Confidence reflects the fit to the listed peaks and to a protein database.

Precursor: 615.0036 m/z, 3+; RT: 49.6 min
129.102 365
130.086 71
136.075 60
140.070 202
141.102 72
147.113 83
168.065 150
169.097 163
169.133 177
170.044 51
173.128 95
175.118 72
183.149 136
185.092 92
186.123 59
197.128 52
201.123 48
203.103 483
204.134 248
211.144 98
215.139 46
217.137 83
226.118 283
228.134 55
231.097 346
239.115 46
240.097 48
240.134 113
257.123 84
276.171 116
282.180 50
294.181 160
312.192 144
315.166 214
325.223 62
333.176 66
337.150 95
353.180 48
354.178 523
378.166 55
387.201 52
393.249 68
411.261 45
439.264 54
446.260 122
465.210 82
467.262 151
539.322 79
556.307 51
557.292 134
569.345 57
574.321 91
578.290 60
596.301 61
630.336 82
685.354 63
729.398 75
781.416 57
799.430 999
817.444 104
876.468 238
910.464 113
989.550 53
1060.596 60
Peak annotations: [(147.113, "y1 +K"), (204.134, "y2 +G"), (333.176, "y3 +E"), (446.260, "y4 +I"), (574.321, "y5 +Q"), (799.430, "y7 +PQ"), (231.097, "b2 +TE"), (378.166, "b3 +F"), (817.444, "b7"), (129.102, "y1-H2O"), (130.086, "y1-NH3"), (186.123, "y2-H2O"), (315.166, "y3-H2O"), (556.307, "y5-H2O"), (557.292, "y5-NH3"), (685.354, "y6-NH3"), (781.416, "y7-H2O"), (910.464, "y8-NH3"), (203.103, "a2"), (294.181, "int(PLT-H2O)"), (312.192, "int(PLT)"), (354.178, "int(QPQ)"), (411.261, "int(PLTV)"), (467.262, "int(PQQI)"), (539.322, "int(PLTVQ)"), (596.301, "int(PQQIE)")]
Peptide: TEFKPLTVQPQQIEGK (near certain, 99%)
Elemental formula: C83H135N21O26
Mass error: +0.1 ppm
Share of listed intensity explained: 58%
Bond coverage: 9 of 15
Order not shown by the fragments: T1-E2, K4-T7, V8-Q9, P10-Q11

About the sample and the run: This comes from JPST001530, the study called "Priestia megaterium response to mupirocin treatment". The analysed material came from Priestia megaterium NBRC 15308 = ATCC 14581. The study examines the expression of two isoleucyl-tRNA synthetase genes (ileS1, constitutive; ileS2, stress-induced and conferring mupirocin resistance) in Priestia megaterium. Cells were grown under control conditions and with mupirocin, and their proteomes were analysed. The sample: strain: NBRC 15308 (ATCC 14581). Protease: trypsin. MS instrument: Q Exactive.